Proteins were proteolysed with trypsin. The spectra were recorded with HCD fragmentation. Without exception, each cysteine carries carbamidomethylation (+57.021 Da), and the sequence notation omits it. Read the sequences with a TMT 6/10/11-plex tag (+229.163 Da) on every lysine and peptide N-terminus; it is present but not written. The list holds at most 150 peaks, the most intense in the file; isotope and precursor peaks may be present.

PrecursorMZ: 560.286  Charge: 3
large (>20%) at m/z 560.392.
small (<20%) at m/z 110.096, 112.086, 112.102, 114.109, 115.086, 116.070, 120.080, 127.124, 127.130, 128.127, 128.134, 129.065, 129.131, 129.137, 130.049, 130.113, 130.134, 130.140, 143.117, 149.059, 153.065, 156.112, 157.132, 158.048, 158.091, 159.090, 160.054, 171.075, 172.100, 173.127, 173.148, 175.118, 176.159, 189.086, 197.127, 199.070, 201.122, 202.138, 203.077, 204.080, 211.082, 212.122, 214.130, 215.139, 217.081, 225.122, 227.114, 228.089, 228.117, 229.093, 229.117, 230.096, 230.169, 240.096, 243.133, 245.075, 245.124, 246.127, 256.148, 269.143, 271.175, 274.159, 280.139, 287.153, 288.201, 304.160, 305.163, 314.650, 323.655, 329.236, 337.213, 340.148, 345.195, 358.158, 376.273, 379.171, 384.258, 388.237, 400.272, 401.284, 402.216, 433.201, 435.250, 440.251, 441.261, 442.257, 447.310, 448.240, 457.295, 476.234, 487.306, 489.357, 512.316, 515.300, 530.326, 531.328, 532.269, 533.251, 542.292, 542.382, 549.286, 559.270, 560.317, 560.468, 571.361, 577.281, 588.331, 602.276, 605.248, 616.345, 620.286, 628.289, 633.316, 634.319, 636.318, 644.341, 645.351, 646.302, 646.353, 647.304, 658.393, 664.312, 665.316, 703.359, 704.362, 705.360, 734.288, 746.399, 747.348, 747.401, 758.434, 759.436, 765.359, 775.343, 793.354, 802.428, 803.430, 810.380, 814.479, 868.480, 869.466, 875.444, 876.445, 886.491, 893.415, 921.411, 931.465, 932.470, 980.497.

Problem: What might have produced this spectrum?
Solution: DMTSEQLDEILR - 0.99

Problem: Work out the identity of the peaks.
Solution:
y1 175.118
y2 288.201
y3 401.284
y4 530.326
y5 645.351
y6 758.434
y7 886.491
b1 345.195
b2 476.234
b3 577.281
b4 664.312
b5 793.354
b6 921.411
y1-NH3 158.091
y2-NH3 271.175
y3-NH3 384.258
y4-H2O 512.316
y7-H2O 868.480
y7-NH3 869.466
b4-H2O 646.302
b5-H2O 775.343
a2 448.240
a3 549.286
a4 636.318
a5 765.359
a6 893.415
TS-H2O internal 171.075
TS internal 189.086
SE-H2O internal 199.070
LD-CO internal 201.122
EI-CO internal 215.139
SE internal 217.081
EI-H2O internal 225.122
LD internal 229.117
EI internal 243.133
DE internal 245.075
LDE-H2O internal 340.148
LDE internal 358.158
R-NH3 immonium 112.086
cleaved tag 230.169
tag reporter 127.124
tag reporter 127.130
tag reporter 128.127
tag reporter 128.134
tag reporter 129.131
tag reporter 129.137
tag reporter 130.134
tag reporter 130.140
y4 M+1 531.328
y5 M+1 646.353
b4-H2O M+1 647.304
b4 M+1 665.316
y6 M+1 759.436